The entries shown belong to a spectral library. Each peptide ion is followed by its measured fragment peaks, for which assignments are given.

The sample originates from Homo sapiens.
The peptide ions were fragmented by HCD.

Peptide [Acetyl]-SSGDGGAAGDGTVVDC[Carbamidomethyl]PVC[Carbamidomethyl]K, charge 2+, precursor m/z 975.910
138.0550,24%; 147.1122,4% [y1]; 168.0654,8%; 169.0969,7%; 181.0603,3%; 199.0711,4% [b2-H2O]; 204.0858,15%; 206.8048,37%; 282.1798,10%; 302.6922,3%;
307.1420,16% [y2]; 310.1755,8%; 321.0673,10%; 328.1634,4%; 350.1120,10%; 353.2170,8%; 366.1379,3%; 389.1321,3% [b4]; 416.1243,3%; 438.3062,3%;
442.2098,11%; 466.3020,8%; 467.1496,7%; 485.1638,16% [b6-H2O]; 493.1192,3%; 499.3227,3%; 503.1692,9% [b6]; 503.2622,29% [y4]; 510.1425,23%; 515.1940,3%;
517.2576,12%; 529.2680,3%; 538.1850,3%; 555.3033,3%; 556.1995,17% [b7-H2O]; 574.2084,10% [b7]; 602.2399,4%; 609.2211,3%; 623.2245,8%; 626.3327,4%;
627.2322,4% [b8-H2O]; 663.2932,23% [y5]; 774.2944,18%; 775.2880,3%; 778.3162,16% [y6]; 786.3601,4%; 791.3168,100%; 862.3406,4%; 866.3881,4%; 870.5361,4%;
877.3866,19% [y7]; 958.4301,4% [y8-H2O]; 1054.4598,3%; 1079.5287,11%; 1080.5254,12%; 1134.5282,12% [y10]; 1141.4865,4%; 1249.5459,7% [y11]; 1288.5453,8% [b15]; 1289.5701,4% [y12-NH3];
1306.5856,29% [y12]; 1377.6141,21% [y13]; 1378.5966,11%; 1417.6017,3%
Est. probability: 99%

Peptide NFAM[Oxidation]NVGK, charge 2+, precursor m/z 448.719
120.0809,30% [imm(F)]; 129.1025,62% [y1-H2O]; 130.0655,17%; 130.0865,22% [y1-NH3]; 136.0760,11%; 147.1131,23% [y1]; 158.0926,7%; 175.0870,22%; 175.1193,38%; 185.1649,9%;
186.1240,12% [y2-H2O]; 191.1189,7%; 199.1808,10%; 204.1347,31% [y2]; 217.0975,29%; 217.1340,7%; 219.0802,15%; 229.0980,8%; 229.1185,10%; 234.1241,100% [a2];
245.0926,8% [b2-NH3]; 245.1285,8%; 246.1273,14%; 251.1504,7%; 258.1455,12%; 262.0862,7%; 262.1192,16% [b2]; 269.1251,8%; 274.1209,12%; 276.1552,8%;
299.1033,19%; 303.2030,19% [y3]; 333.1233,18% [internal AM[Oxidation]N]; 333.1566,7% [b3]; 340.1992,7%; 350.1464,13%; 361.1543,7% [internal M[Oxidation]NV]; 378.1411,26%; 378.6876,7%; 394.1440,7%;
399.6932,10%; 400.2191,8% [y4-NH3]; 404.1970,14%; 417.2458,22% [y4]; 423.2250,8%; 431.2079,12%; 432.1896,9% [internal AM[Oxidation]NV]; 475.1943,7%; 500.2838,22% [y5-CH4SO]; 520.2776,26%;
553.2854,9%; 564.2818,26% [y5]; 571.3209,54% [y6-CH4SO]; 594.2675,7%; 622.2647,8%; 635.3190,54% [y6]; 668.3135,13%; 682.3093,8%; 728.3740,29%; 782.3864,11% [y7];
792.3729,32%
Est. probability: 99%

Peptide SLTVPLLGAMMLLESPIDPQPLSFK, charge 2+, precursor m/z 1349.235
173.1283,15% [a2]; 183.1489,15% [internal PL-CO]; 201.1228,13% [b2]; 211.1435,26% [internal PL]; 226.1186,14% [internal PQ]; 280.1653,6% [internal TVP-H2O]; 284.1601,58% [b3-H2O]; 298.1752,6% [internal TVP]; 302.1702,30% [b3]; 324.2281,12% [internal PLL];
339.2029,6% [internal QPL]; 355.2332,7% [internal LLGA]; 373.1910,7% [internal LGAM]; 381.2127,14% [y3]; 383.2278,22% [b4-H2O]; 401.2405,6% [b4]; 411.2594,4% [internal LTVP]; 424.2901,6%; 436.2557,7% [internal PQPL]; 445.2462,4% [internal PLSF];
452.2869,19% [internal PLLGA]; 480.2807,4% [b5-H2O]; 504.2315,11%; 551.2842,10% [internal PIDPQ]; 583.3254,19% [internal PLLGAM]; 591.3492,76% [y5]; 593.3636,4% [b6-H2O]; 607.3832,6%; 617.3176,6%; 638.3719,11%;
651.4042,6%; 655.3267,7%; 670.3607,6% [y12-H2O++]; 679.1661,4%; 686.3794,4%; 687.3230,4%; 714.3662,18%; 814.0547,4%; 816.4605,100% [y7]; 816.5317,4%;
827.4569,12%; 931.4838,14% [y8]; 940.5433,7%; 1069.5800,6%; 1119.6028,20%; 1120.6240,6%; 1141.6198,20% [y10]; 1142.6387,11%; 1156.6117,6%; 1217.0229,4%;
1228.6570,20% [y11]; 1305.7736,10%; 1331.7593,13%; 1357.7135,12% [y12]; 1366.7679,4%; 1440.0470,4%; 1470.8042,9% [y13]; 1481.7812,6%; 1583.8934,6% [y14]; 1584.8859,8% [y14 isotope];
1658.3625,6%; 1714.9331,8% [y15]; 1953.4106,6%; 1974.0457,6% [y18]
Est. probability: 99%

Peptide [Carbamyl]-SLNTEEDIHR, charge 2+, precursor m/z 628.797
129.1023,38%; 130.0863,20%; 131.0452,14% [b1]; 136.0758,25%; 143.1180,25%; 147.1130,42%; 158.0928,10% [y1-NH3]; 173.1286,86%; 175.1191,98% [y1]; 183.1130,14%;
185.1291,9%; 188.1032,14% [internal NT-CO]; 199.1081,12%; 199.1807,10%; 200.1395,17% [internal LN-CO]; 201.1235,34%; 216.0981,25% [internal NT]; 226.1188,58% [b2-H2O]; 227.1029,16%; 227.1754,10%;
228.1344,38% [internal LN]; 235.1442,14%; 244.1292,12% [b2]; 244.1655,13%; 251.1500,10% [internal IH]; 256.1656,21%; 260.1969,33%; 288.2032,11%; 289.1886,9%; 295.1512,15% [y2-NH3];
301.1871,38%; 312.1780,46% [y2]; 315.1663,14%; 339.2028,11%; 342.1302,22%; 367.1969,11%; 370.1239,21%; 372.2240,16%; 425.2621,75% [y3]; 441.2103,14% [b4-H2O];
456.2927,48%; 498.2293,12% [y8-H2O++]; 498.7243,22% [y8-NH3++]; 540.2900,42% [y4]; 600.3622,21%; 609.3267,11%; 610.3301,17%; 611.2758,17%; 651.3202,10% [y5-H2O]; 669.3314,81% [y5];
705.3489,9%; 712.3412,9%; 713.8653,33%; 780.3648,15% [y6-H2O]; 798.3739,79% [y6]; 881.4106,12% [y7-H2O]; 899.4223,100% [y7]; 909.4078,9%; 979.4176,10%; 995.4550,22% [y8-H2O];
996.4394,63% [y8-NH3]; 1013.4653,99% [y8]; 1024.4293,9%; 1087.5524,11%
Est. probability: 99%